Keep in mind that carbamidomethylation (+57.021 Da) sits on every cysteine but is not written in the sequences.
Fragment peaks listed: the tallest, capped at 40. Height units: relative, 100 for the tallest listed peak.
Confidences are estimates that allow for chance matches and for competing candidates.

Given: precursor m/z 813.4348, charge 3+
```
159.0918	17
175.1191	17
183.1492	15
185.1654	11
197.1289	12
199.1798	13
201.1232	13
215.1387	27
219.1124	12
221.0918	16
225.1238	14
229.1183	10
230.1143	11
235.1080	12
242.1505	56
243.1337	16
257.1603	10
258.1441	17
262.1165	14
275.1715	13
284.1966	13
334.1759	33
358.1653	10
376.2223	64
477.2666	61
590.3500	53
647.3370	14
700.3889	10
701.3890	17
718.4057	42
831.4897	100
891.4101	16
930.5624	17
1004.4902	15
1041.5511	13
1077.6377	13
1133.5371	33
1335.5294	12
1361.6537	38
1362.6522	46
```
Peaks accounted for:
275.17,y2 +QK
376.22,y3 +T
477.27,y4 +T
590.35,y5 +L
718.41,y6 +Q
831.49,y7 +L
930.56,y8 +V
1077.64,y9 +F
221.09,b2 +YG
334.18,b3 +L
647.34,b6 +LAE
891.41,b8 +DE
1004.49,b9 +L
1133.54,b10 +E
1361.65,b12 +LD
257.16,y2-H2O
258.14,y2-NH3
701.39,y6-NH3
197.13,int. LT-H2O
201.12,int. LD-CO
215.14,int. LT
225.12,int. EL-H2O
229.12,int. LD
230.11,int. TQ
242.15,int. LQ
243.13,int. EL
284.20,int. GLL
1362.65,b12 M+1
Match: YGLLAEDELELDFVLQLTTQK [strong]
Calculated monoisotopic mass: 2437.2628 Da
Bond coverage: 14 of 20
Protein: RS9, ribosomal protein 9 (RS9, B8C1H2)
Protein positions: 85-105
Measured neutral mass: 2437.283 Da

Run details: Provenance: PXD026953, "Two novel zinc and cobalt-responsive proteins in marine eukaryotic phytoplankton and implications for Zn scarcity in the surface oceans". The sample: organism: Thalassiosira pseudonana; strain: CCMP1335; material: whole cells; treatment: cobalt added (no zinc); time: log phase; medium: EDTA-buffered trace metal seawater medium. Digestion: trypsin. Data acquired on Q Exactive.